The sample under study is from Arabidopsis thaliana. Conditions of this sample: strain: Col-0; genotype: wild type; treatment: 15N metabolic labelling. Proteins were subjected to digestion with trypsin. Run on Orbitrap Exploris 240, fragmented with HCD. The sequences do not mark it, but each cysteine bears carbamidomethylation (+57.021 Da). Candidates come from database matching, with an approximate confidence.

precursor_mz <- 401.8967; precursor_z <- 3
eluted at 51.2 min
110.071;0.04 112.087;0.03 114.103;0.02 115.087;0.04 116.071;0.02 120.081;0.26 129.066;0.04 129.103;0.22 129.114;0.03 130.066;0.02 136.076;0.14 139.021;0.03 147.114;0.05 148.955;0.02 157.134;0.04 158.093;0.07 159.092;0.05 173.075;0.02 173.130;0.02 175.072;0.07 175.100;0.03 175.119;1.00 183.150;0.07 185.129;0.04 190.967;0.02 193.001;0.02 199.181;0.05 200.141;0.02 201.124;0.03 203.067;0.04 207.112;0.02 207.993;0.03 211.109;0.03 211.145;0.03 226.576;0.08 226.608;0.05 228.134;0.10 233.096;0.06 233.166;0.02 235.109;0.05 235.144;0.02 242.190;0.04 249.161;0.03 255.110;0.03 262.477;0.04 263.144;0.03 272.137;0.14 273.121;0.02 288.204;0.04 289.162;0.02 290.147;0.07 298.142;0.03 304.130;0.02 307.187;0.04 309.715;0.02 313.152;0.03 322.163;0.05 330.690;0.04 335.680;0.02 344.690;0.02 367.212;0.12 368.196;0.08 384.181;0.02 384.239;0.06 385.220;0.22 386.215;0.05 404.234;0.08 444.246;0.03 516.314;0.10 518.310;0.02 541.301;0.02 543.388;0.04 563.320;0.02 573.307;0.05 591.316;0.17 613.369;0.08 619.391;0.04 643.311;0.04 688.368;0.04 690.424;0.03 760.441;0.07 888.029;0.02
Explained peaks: 175.119: y(1), 290.147: y(2), 516.314: y(4), 613.369: y(5), 307.187: y(5) 2+, 760.441: y(6), 203.067: b(2), 444.246: b(4), 591.316: b(5), 688.368: b(6), 344.690: b(6) 2+, 158.093: y(1)-NH3, 272.137: y(2)-H2O, 273.121: y(2)-NH3, 385.220: y(3)-H2O, 298.142: b(3)-H2O, 573.307: b(5)-H2O, 335.680: b(6)-H2O 2+, 175.072: a(2), 563.320: a(5), 173.130: internal-SI-CO, 183.150: internal-PI-CO, 201.124: internal-SI, 211.145: internal-PI, 112.087: immonium R-NH3, 120.081: immonium F, 129.114: immonium R
Proposed peptide: N[+0.9840]SIKFPILDR 98%
Mods: deamidation on N1
Precursor error: +1.9 ppm
Bonds covered: 6 of 9
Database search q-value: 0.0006
Order not fixed by the main ion series: N1-S2, I3-K4